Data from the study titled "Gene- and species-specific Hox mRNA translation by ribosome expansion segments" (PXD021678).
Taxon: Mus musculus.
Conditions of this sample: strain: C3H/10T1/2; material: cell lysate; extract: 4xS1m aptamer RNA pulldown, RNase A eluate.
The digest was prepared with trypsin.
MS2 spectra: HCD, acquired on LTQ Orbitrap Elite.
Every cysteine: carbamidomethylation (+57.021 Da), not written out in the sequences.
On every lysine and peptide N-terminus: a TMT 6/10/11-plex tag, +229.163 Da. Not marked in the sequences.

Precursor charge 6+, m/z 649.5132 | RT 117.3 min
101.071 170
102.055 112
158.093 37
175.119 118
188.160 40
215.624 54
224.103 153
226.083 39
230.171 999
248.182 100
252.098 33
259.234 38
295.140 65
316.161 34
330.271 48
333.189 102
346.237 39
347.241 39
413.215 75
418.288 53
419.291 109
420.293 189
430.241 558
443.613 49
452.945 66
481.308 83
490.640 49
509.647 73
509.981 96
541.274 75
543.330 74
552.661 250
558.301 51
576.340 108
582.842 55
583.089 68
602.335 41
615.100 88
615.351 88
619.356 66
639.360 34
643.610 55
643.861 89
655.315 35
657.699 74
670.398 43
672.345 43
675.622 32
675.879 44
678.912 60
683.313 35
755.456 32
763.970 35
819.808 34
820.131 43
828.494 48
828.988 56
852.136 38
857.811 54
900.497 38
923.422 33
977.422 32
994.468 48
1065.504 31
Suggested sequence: none found
Measured neutral mass: 3891.036 Da